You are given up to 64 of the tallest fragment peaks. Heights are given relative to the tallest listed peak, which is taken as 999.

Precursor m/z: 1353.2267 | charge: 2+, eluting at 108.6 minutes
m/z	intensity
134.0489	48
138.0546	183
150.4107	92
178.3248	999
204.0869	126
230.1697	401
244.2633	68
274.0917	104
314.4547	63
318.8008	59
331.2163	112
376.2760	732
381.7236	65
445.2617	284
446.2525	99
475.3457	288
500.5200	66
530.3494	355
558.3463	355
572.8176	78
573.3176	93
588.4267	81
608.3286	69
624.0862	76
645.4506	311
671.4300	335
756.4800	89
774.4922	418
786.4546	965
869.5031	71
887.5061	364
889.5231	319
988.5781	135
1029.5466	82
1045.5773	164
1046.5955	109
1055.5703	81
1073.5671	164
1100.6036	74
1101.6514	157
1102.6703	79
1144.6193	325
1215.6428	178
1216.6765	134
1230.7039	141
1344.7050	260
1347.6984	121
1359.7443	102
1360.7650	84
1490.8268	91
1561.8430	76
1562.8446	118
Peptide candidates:
1. [TMT6plex]-TNILDTWAAMEELVDEGLVK[TMT6plex], probability 0.99
Modifications: a TMT 6/10/11-plex tag on the N-terminus and a TMT 6/10/11-plex tag on K20; Precursor error: -0.4 ppm; Share of listed intensity explained: 70%; Backbone bonds with an ion: 19 of 19; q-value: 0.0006; Protein: Aldo-keto reductase family 1 member B1 (AKR1B1, P15121); Organism: Homo sapiens; Neutral mass: 2704.439 Da; Termini: one end was not made by the enzyme; Residues whose order the peaks leave open: none
Interpreted peaks: 230.1697: tag ion, 331.2163: b1, 376.2760: y1, 445.2617: b2, 475.3457: y2, 530.3494: a3, 558.3463: b3, 588.4267: y3, 645.4506: y4, 671.4300: b4, 756.4800: y5-H2O, 774.4922: y5, 786.4546: b5, 869.5031: b6-H2O, 887.5061: b6, 889.5231: y6, 988.5781: y7, 1055.5703: b7-H2O, 1073.5671: b7, 1101.6514: y8, 1144.6193: b8, 1215.6428: b9, 1230.7039: y9, 1344.7050: precursor-NH3^2, 1359.7443: y10, 1490.8268: y11, 1561.8430: y12, 1562.8446: y12 13C

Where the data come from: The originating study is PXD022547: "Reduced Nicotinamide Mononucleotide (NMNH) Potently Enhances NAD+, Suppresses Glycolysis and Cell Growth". organism=Homo sapiens. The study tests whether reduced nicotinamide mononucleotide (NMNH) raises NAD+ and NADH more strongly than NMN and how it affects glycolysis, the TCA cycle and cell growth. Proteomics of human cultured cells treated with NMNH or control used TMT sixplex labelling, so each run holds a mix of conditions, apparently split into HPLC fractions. Sample conditions: material: cultured cells. Protein digestion was performed with trypsin. The fragmentation method was HCD, and the measurements were made on Orbitrap Fusion Lumos.